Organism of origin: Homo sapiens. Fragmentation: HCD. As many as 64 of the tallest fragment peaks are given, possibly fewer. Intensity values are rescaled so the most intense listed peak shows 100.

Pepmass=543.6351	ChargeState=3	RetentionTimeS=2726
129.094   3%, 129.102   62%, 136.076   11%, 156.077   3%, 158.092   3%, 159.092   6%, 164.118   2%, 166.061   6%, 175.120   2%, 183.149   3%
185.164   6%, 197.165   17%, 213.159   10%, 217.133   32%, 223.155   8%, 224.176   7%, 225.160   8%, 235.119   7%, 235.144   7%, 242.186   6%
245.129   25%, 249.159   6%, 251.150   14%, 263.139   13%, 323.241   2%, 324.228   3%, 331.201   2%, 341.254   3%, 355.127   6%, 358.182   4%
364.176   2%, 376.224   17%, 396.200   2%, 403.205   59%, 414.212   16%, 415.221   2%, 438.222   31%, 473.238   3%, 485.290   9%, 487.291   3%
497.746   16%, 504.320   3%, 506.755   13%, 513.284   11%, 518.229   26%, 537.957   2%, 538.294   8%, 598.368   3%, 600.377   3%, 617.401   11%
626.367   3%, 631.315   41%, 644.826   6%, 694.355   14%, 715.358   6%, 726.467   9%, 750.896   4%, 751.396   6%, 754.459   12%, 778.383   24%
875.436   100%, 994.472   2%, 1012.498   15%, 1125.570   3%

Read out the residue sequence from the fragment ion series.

Precursor (3+) at m/z 543.6351: neutral mass 1627.883 Da.

With water plus a proton (19.018) as the starting point, the y ladder from the C-terminus reads:
y1 175.120: +156.102 = R
y(n) 403.205: +228.085 = a mass that would fit M + P, or N + N
y(n) 518.229: +115.024 = D
y(n) 631.315: +113.086 = L/I
y(n) 778.383: +147.068 = F
y(n) 875.436: +97.053 = P
y(n) 1012.498: +137.062 = H
y(n) 1125.570: +113.072 = L/I
The last y ion falls 503.32 short of MH+, which corresponds to residues not identified by this step

b ions: N-terminus first, starting mass one proton (1.007):
b2 242.186: +241.179 = a mass that would fit K + L/I
b3 341.254: +99.068 = V
b4 504.320: +163.066 = Y
b5 617.401: +113.081 = L/I
b6 754.459: +137.058 = H

Partial sequence: <gap 241.179>VYLHPFLD<gap 228.085>R. Mass does not tell L from I, so L stands for either.

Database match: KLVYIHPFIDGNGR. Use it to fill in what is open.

Gap 241.179 -> KL (241.179)
Gap 228.085 -> GNG (228.086)
Whole peptide: calculated 1627.883 Da, measured 1627.883.

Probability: 99%
Peak labels:
- y1, 175.120
- y4, 403.205
- y5, 518.229
- y6, 631.315
- y7, 778.383
- y8, 875.436
- y8++, 438.222
- y9, 1012.498
- y9++, 506.755
- y10, 1125.570
- y11++, 644.826
- y12++, 694.355
- y13++, 750.896
- b2, 242.186
- b3, 341.254
- b4, 504.320
- b5, 617.401
- b6, 754.459
- y1-NH3, 158.092
- y9-H2O, 994.472
- y9-H2O++, 497.746
- b2-H2O, 224.176
- b2-NH3, 225.160
- b3-H2O, 323.241
- b3-NH3, 324.228
- b4-NH3, 487.291
- b5-NH3, 600.377
- a6, 726.467
- prec-NH3+++, 537.957
- int LV-CO, 185.164
- int LV, 213.159
- int PF-CO, 217.133
- int IH-CO, 223.155
- int HP, 235.119
- int VY-CO, 235.144
- int PF, 245.129
- int IH, 251.150
- int VY, 263.139
- int LVY, 376.224
- int YIH, 414.212
- int PFID, 473.238
- int VYIH, 513.284
- Y immonium, 136.076
- y13++ isotope, 751.396